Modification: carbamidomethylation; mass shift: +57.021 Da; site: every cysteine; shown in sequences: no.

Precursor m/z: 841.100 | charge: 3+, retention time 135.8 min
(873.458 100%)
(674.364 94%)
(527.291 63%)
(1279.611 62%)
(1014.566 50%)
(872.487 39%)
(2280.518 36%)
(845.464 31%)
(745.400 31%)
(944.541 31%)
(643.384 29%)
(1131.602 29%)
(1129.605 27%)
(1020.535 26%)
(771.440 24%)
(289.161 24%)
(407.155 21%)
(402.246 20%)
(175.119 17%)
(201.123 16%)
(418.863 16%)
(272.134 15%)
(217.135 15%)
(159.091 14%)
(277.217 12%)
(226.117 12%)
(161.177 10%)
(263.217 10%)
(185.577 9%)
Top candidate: REVAAFAQFGSDLDAATQQLLNR
Confidence: confident
Modifications: none | Chemical formula: C109H173N33O36 | Calculated monoisotopic mass: 2520.2721 Da | Matched intensity: 76% | Backbone bonds with an ion: 14 of 22 | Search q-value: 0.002 | Precursor neutral mass: 2520.278 Da
Marked peaks:
873.458	b8
674.364	b6
527.291	b5
1279.611	b12
1014.566	y9
872.487	y7
845.464	a8
745.400	b7
643.384	y5
1129.605	y10
1020.535	b9
771.440	y6
289.161	y2
407.155	FGSD internal
402.246	y3
175.119	y1
272.134	y2-NH3

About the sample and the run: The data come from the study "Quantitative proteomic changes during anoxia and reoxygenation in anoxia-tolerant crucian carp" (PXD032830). Conditions of this sample: organism: Carassius carassius. The sample was digested using trypsin. Analysis was carried out on Q Exactive.